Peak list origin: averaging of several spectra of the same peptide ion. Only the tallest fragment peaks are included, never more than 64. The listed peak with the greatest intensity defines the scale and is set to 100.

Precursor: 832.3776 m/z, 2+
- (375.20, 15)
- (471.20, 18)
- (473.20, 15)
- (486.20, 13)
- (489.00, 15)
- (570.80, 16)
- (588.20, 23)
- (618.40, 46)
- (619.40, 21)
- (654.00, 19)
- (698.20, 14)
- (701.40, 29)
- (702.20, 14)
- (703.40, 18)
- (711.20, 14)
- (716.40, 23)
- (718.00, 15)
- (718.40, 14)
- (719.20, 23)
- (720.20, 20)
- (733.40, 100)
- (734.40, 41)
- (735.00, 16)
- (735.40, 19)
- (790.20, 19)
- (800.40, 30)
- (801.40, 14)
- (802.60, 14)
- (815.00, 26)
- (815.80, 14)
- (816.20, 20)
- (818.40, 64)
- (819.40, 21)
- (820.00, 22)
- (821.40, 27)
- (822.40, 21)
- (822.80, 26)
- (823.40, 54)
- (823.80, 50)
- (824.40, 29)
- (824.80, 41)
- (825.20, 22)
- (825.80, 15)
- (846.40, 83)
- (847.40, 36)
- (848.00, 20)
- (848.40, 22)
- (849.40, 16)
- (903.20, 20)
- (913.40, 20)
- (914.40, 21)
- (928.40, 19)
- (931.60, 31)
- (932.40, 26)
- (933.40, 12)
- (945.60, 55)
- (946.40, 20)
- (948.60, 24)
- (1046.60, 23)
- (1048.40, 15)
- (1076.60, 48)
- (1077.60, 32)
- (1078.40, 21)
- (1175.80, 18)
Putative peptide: TEEEVMVLDDQNNK (99%)
Modifications: none
Elemental formula: C67H110N18O29S
Bond coverage: 7 of 13
Marked peaks:
| m/z | ion |
|---|---|
| 375.20 | y3 |
| 618.40 | y5 |
| 733.40 | y6 |
| 846.40 | y7 |
| 945.60 | y8 |
| 1076.60 | y9 |
| 1175.80 | y10 |
| 818.40 | b7 |
| 931.60 | b8 |
| 1046.60 | b9 |
| 716.40 | y6-NH3 |
| 471.20 | b4-H2O |
| 701.40 | b6-H2O |
| 800.40 | b7-H2O |
| 823.40 | p-H2O(2+) |
| 619.40 | y5 iso1 |
| 734.40 | y6 iso1 |
| 801.40 | b7-H2O iso1 |
| 819.40 | b7 iso1 |
| 847.40 | y7 iso1 |
| 946.40 | y8 iso1 |
| 1077.60 | y9 iso1 |

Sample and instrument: The origin of the sample is Danio rerio. The peptide ions were fragmented by CID. Low-resolution MS/MS; allow 0.5 m/z on fragment masses.